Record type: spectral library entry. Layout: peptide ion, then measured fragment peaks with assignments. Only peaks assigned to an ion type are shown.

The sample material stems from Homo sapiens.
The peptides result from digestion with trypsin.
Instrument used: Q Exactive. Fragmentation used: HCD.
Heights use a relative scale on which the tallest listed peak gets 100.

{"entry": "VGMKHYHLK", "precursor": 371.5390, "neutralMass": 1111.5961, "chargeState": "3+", "mass_to_charge": [84.081, 86.097, 104.053, 110.072, 129.102, 130.086, 136.076, 147.113, 157.097, 251.149, 260.142, 260.196, 301.129, 338.516, 349.191, 397.255, 413.244, 478.760, 507.271, 560.321, 697.377, 825.470], "rel": [39, 33, 5, 10, 77, 12, 7, 23, 6, 7, 4, 14, 6, 5, 6, 13, 13, 7, 100, 15, 26, 9], "label": ["K-NH3 immonium", "L/I immonium", "M immonium", "H immonium", "a2", "y1-NH3", "Y immonium", "y1", "b2", "internal HL", "a3", "y2", "internal HY", "y8+++", "y5++", "y3", "y6++", "y7++", "y8++", "y4", "y5", "y6"]}
Estimated confidence: confident

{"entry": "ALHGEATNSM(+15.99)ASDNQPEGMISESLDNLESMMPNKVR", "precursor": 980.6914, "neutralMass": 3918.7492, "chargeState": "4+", "mass_to_charge": [284.123, 322.186, 415.164, 432.203, 445.166, 505.721, 508.250, 514.726, 528.248, 550.246, 579.287, 593.761, 613.377, 651.273, 680.335, 699.289, 699.785, 708.295, 744.424, 763.319, 763.812, 772.323, 793.044, 817.403, 863.399, 875.456, 881.409, 881.924, 925.442, 962.496, 1010.432, 1028.446, 1047.507, 1076.015, 1091.533, 1099.483, 1140.538, 1180.061, 1180.556, 1186.515, 1189.065, 1244.586, 1253.097, 1301.553, 1310.119, 1318.660, 1367.629, 1411.145, 1415.593, 1433.682, 1446.663, 1479.643, 1526.620, 1543.641, 1633.796, 1849.877], "rel": [5, 6, 4, 4, 3, 5, 4, 3, 3, 3, 6, 2, 13, 3, 2, 3, 3, 8, 4, 4, 9, 21, 21, 4, 4, 2, 6, 3, 18, 7, 3, 8, 4, 17, 5, 10, 7, 4, 6, 4, 100, 6, 2, 7, 4, 6, 3, 3, 6, 3, 3, 2, 3, 14, 3, 3], "label": ["internal PEG", "b3", "internal PEGM", "b9-H2O++", "internal SDNQ", "b10-H2O++", "b5", "b10++", "internal PEGMI", "b11++", "b6", "b12++", "y5", "b13++", "b7", "b14-H2O++", "b14-NH3++", "b14++", "y6", "b15-H2O++", "b15-NH3++", "b15++", "y21+++", "y14++", "b9-H2O", "y7", "b9", "y15++", "y16++", "y8", "b10-H2O", "b10", "y18++", "y19++", "y9", "b11", "y20++", "y21-H2O++", "y21-NH3++", "b12", "y21++", "y22-NH3++", "y22++", "b13", "y23++", "y11", "y24++", "y25++", "b14", "y12", "y26++", "b28++", "b15-NH3", "b15", "y14", "y16"]}
Estimated confidence: confident

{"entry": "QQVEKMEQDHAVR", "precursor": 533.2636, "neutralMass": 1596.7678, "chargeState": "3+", "mass_to_charge": [175.119, 239.114, 240.098, 241.644, 257.122, 339.164, 345.224, 418.701, 447.887, 482.284, 493.230, 527.260, 527.591, 557.278, 597.310, 612.787, 621.794, 671.329, 725.367, 726.353, 727.337, 854.415, 855.403, 985.441], "rel": [9, 6, 12, 6, 3, 4, 7, 3, 4, 10, 9, 61, 100, 10, 7, 4, 8, 14, 5, 3, 3, 5, 3, 5], "label": ["y1", "b2-H2O", "b2-NH3", "y4++", "b2", "b3-NH3", "y3", "y7-H2O++", "y11+++", "y4", "y8++", "parent-H2O+++", "parent-NH3+++", "y9++", "y5", "y10-H2O++", "y10++", "y11++", "y6", "b6-H2O", "b6-NH3", "y7", "b7-H2O", "y8"]}
Estimated confidence: confident